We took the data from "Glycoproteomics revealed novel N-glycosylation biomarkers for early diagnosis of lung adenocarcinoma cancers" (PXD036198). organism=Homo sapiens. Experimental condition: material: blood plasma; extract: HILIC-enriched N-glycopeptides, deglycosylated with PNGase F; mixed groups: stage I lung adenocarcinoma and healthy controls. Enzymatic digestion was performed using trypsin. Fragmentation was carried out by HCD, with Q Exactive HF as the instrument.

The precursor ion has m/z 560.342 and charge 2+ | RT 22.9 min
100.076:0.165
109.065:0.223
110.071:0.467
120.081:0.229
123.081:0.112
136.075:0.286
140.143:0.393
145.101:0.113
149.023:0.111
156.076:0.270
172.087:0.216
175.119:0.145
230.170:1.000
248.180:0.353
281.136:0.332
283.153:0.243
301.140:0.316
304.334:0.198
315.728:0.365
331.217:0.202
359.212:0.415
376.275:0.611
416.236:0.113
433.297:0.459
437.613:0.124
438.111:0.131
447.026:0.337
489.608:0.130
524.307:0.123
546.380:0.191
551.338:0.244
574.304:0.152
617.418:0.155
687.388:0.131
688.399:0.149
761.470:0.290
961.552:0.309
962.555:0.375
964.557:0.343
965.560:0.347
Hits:
  [+229.1629]-EGSALGK[+229.1629]: 99%
Theoretical neutral mass: 1118.6701 Da
Intensity explained: 36%
Cleavages seen: 6 of 6
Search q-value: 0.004
Order not fixed by the main ion series: none
What each peak is: 230.170 (tag ion), 376.275 (y1), 433.297 (y2), 359.212 (b1), 761.470 (y6), 551.338 (p-H2O²⁺), 331.217 (a1), 546.380 (y3), 617.418 (y4), 574.304 (b4), 687.388 (b5), 416.236 (b2)